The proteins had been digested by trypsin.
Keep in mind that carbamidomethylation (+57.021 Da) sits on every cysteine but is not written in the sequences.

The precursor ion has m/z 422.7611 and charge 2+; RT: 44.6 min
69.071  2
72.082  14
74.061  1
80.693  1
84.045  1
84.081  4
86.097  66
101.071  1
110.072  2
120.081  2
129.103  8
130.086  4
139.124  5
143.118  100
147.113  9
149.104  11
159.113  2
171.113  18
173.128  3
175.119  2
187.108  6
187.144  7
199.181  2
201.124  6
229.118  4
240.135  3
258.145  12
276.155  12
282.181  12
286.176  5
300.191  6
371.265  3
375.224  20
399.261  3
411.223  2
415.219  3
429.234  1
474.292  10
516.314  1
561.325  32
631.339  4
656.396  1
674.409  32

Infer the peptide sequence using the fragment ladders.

The precursor has m/z 422.7611 and charge 2+, which gives a neutral mass of 843.508 Da.

In the y series, reading runs from the C-terminus and begins at water plus a proton (19.018):
y1 147.113: +128.095 = K
y2 276.155: +129.042 = E
y3 375.224: +99.069 = V
y4 474.292: +99.068 = V
y5 561.325: +87.033 = S
y6 674.409: +113.084 = L/I
The whole peptide (MH+) lies 170.11 above the last y ion, matching a mass that would fit A + V, or G + L/I

These steps get as far as <170.11>LSVVEK, leaving the gaps open. L is written for L/I.

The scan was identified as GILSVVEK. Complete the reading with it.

170.11 = GI (calculated 170.106)
Peptide mass: 843.507 Da (calculated).

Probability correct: 99%
Ion assignments:
143.118  a(2)
86.097  imm. L/I
561.325  y(5)
674.409  y(6)
375.224  y(3)
171.113  b(2)
72.082  imm. V
282.181  int. LSV-18
276.155  y(2)
258.145  y(2)-18
474.292  y(4)
147.113  y(1)
129.103  y(1)-18
201.124  int. LS
300.191  int. LSV
187.108  int. SV
286.176  int. SVV
84.081  imm. K-17
130.086  y(1)-17
229.118  int. VE
415.219  int. SVVE
399.261  int. LSVV
173.128  int. LS-28
159.113  int. SV-28
84.045  imm. E-18
656.396  y(6)-18